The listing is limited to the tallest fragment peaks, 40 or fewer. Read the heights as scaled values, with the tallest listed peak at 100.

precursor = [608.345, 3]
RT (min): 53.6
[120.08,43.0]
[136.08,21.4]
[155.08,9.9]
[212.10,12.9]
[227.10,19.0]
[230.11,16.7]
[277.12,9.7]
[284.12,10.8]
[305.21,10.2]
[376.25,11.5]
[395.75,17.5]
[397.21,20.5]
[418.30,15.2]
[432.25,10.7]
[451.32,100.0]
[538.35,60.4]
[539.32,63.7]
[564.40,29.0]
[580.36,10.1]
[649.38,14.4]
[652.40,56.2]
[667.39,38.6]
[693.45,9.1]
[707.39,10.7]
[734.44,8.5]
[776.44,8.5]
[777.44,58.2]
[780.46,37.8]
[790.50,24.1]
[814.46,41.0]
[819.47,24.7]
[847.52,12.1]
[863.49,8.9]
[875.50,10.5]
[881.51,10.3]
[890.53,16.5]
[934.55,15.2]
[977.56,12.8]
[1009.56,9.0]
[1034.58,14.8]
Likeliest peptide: (+304.21)-AYIQTQFESK(+304.21) [confident, 99%]
Chemical formula: C71[13C]14H133N15[15N]4O24
Theoretical neutral mass: 1822.0122 Da
Protein match: Guanine nucleotide-binding protein G(o) subunit alpha (Gnao1, P18872)
Residues: 302-311
Organism: Mus musculus
Specificity: one end was not made by the enzyme
Residues whose order the peaks leave open: none
Peaks accounted for: 451.32 y1 +K(+304.21), 538.35 y2 +S, 667.39 y3 +E, 814.46 y4 +F, 376.25 b1 +(+304.21)-A, 539.32 b2 +Y, 652.40 b3 +I, 780.46 b4 +Q, 881.51 b5 +T, 1009.56 b6 +Q, 649.38 y3-H2O, 863.49 b5-H2O, 212.10 internal QT-H2O, 230.11 internal QT, 277.12 internal FE, 120.08 Imm-F, 136.08 Imm-Y, 305.21 whole tag

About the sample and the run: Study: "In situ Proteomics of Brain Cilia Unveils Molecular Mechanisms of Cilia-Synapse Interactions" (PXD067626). Species sampled: Mus musculus. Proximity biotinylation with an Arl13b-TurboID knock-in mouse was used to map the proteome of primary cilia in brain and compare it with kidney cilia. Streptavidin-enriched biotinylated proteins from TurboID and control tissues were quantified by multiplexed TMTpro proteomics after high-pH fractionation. Sample details: extract: streptavidin-enriched biotinylated proteins; fraction: fraction 6. Digestion was done with trypsin. Fragmentation = HCD.